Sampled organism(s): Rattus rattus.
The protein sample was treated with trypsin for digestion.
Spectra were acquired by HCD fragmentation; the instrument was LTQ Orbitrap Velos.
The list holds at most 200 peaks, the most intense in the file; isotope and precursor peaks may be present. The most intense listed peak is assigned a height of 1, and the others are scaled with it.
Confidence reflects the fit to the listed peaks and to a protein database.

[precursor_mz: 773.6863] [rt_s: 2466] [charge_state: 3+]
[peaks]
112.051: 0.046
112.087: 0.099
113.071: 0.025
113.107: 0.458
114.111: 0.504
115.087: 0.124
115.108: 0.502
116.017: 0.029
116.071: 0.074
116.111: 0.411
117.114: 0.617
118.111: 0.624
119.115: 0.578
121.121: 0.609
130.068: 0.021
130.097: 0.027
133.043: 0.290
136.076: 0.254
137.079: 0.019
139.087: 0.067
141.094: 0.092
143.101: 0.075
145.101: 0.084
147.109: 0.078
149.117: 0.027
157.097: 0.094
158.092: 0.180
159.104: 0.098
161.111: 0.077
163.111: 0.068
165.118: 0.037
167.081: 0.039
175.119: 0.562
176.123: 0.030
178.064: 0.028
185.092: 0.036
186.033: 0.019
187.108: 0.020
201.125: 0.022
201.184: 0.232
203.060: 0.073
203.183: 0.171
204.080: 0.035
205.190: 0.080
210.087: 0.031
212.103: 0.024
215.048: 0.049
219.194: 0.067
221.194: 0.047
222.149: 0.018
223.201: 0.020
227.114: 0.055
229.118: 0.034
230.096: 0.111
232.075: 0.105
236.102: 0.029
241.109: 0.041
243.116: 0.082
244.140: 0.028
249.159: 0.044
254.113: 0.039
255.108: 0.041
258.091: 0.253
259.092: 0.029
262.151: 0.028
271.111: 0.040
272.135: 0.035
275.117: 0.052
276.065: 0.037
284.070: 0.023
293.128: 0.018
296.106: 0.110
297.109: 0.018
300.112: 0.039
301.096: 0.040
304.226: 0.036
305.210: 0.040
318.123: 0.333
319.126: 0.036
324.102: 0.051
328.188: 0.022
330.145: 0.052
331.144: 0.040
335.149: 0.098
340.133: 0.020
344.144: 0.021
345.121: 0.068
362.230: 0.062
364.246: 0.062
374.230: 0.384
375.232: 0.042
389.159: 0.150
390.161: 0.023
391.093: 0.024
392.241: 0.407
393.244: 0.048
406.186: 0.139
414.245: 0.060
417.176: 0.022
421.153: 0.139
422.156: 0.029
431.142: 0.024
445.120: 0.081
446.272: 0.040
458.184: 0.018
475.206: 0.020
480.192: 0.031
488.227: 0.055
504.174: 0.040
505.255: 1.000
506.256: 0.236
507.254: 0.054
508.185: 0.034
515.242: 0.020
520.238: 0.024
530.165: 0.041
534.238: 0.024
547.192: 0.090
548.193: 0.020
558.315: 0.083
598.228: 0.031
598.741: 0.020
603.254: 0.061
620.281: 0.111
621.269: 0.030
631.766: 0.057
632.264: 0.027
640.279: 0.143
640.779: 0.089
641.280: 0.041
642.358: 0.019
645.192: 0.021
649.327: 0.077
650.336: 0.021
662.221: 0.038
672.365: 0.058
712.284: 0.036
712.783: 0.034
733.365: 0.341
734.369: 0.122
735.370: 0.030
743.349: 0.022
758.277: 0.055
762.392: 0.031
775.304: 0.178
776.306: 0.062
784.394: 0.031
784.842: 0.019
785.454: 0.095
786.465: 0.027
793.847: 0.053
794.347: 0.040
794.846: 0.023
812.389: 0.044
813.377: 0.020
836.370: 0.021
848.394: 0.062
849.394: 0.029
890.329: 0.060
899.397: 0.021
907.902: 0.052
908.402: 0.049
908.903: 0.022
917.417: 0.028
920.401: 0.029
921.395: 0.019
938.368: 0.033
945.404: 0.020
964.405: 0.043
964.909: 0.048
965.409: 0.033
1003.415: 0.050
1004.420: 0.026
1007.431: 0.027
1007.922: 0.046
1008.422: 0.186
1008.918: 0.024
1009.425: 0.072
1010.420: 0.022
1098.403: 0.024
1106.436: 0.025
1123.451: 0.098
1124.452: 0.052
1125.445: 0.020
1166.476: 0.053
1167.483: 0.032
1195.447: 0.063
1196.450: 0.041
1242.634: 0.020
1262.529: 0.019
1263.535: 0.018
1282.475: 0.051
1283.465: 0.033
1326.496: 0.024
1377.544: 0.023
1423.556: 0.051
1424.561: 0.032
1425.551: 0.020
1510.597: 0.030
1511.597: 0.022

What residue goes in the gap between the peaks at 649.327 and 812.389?
The interval measures 163.062 and matches tyrosine (Y), residue mass 163.063.

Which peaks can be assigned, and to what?
immonium R-NH3 at 112.09 | tag reporter at 113.11 | tag reporter at 114.11 | tag reporter at 115.11 | tag reporter at 116.11 | tag reporter at 117.11 | tag reporter at 118.11 | tag reporter at 119.12 | tag reporter at 121.12 | immonium C(cam) at 133.04 | immonium Y at 136.08 | immonium Y iso1 at 137.08 | y1-NH3+ at 158.09 | y1+ at 175.12 | y1+ iso1 at 176.12 | int ID-CO at 201.13 | int AC[Carbamidomethyl]-CO at 204.08 | int ID at 229.12 | int PC[Carbamidomethyl]-CO at 230.10 | int AC[Carbamidomethyl] at 232.08 | int DR-CO at 244.14 | int PC[Carbamidomethyl] at 258.09 | int PC[Carbamidomethyl] iso1 at 259.09 | int DR at 272.14 | int DC[Carbamidomethyl] at 276.07 | int C[Carbamidomethyl]Y-CO at 296.11 | int C[Carbamidomethyl]Y-CO iso1 at 297.11 | cleaved tag at 305.21 | y2-NH3+ at 318.12 | y2-NH3+ iso1 at 319.13 | int C[Carbamidomethyl]Y at 324.10 | int LDV at 328.19 | int VAC[Carbamidomethyl] at 331.14 | y2+ at 335.15 | int DLD at 344.14 | a1+ at 364.25 | y3-NH3+ at 389.16 | y3-NH3+ iso1 at 390.16 | int DC[Carbamidomethyl]D at 391.09 | b1+ at 392.24 | b1+ iso1 at 393.24 | y3+ at 406.19 | int PC[Carbamidomethyl]Y at 421.15 | int PC[Carbamidomethyl]Y iso1 at 422.16 | y4-NH3+ at 488.23 | int DC[Carbamidomethyl]DL at 504.17 | y4+ at 505.26 | y4+ iso1 at 506.26 | y4+ iso2 at 507.25 | int PC[Carbamidomethyl]YI at 534.24 | int DRDC[Carbamidomethyl] at 547.19 | int DRDC[Carbamidomethyl] iso1 at 548.19 | y5-NH3+ at 603.25 | y5+ at 620.28 | y10-NH3++ at 631.77 | y10-NH3++ iso1 at 632.26 | y10++ at 640.28 | y10++ iso1 at 640.78 | y10++ iso2 at 641.28 | b3+ at 649.33 | b3+ iso1 at 650.34 | y6+ at 733.37 | y6+ iso1 at 734.37 | y6+ iso2 at 735.37 | a4+ at 784.39 | b10-H2O++ at 784.84 | b10++ at 793.85 | b10++ iso1 at 794.35 | b10++ iso2 at 794.85 | b4+ at 812.39 | y7+ at 848.39 | y7+ iso1 at 849.39 | b12-NH3++ at 899.40 | b12++ at 907.90 | b12++ iso1 at 908.40 | b12++ iso2 at 908.90 | y15++ at 964.41 | y15++ iso1 at 964.91 | y15++ iso2 at 965.41 | y8+ at 1008.42 | y8+ iso1 at 1009.43 | y8+ iso2 at 1010.42 | y9+ at 1123.45 | y9+ iso1 at 1124.45 | y9+ iso2 at 1125.45 | y10-NH3+ at 1262.53 | y10-NH3+ iso1 at 1263.54 | y11-NH3+ at 1377.54

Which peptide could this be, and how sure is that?
[iTRAQ8plex]-SPC[Carbamidomethyl]YIDRDC[Carbamidomethyl]DLDVAC[Carbamidomethyl]R [firm, 99%]